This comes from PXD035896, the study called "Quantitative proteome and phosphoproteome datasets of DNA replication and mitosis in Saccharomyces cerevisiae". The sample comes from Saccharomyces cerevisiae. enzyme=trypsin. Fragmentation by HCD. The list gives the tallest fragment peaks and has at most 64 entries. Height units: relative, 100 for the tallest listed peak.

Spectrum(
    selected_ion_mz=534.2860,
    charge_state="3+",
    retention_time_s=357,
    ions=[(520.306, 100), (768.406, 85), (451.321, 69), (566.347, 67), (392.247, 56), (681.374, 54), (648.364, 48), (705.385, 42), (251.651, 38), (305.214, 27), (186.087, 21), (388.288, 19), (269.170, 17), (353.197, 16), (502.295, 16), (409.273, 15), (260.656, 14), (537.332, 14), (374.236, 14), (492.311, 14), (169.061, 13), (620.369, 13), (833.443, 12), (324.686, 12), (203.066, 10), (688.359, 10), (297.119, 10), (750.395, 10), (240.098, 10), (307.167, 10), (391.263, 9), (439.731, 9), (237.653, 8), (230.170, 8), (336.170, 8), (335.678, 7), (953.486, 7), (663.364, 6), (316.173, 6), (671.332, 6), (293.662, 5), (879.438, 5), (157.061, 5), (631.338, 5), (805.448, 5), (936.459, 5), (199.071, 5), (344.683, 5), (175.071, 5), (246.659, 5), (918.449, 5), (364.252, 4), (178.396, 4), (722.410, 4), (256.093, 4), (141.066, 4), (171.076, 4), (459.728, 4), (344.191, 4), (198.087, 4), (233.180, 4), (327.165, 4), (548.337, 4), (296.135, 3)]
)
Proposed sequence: (tmtpro)-SQQGQSDDK(tmtpro), 99%
Monoisotopic mass: 1599.8350 Da | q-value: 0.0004 | Protein match: Mitochondrial intermembrane space import and assembly protein 40 (MIA40, P36046) | Location: 219-227 | Taxon: Saccharomyces cerevisiae | Measured neutral mass: 1599.836 Da
Peak assignments: 451.321 (y1), 566.347 (y2), 681.374 (y3), 768.406 (y4), 953.486 (y6), 392.247 (b1), 520.306 (b2), 648.364 (b3), 705.385 (b4), 833.443 (b5), 548.337 (y2-18), 663.364 (y3-18), 750.395 (y4-18), 879.438 (y5-17), 439.731 (y5-18^2), 936.459 (y6-17), 502.295 (b2-18), 631.338 (b3-17), 688.359 (b4-17), 364.252 (a1), 492.311 (a2), 620.369 (a3), 805.448 (a5), 175.071 (SD-28 internal), 186.087 (QG internal), 203.066 (SD internal), 305.214 (tag ion)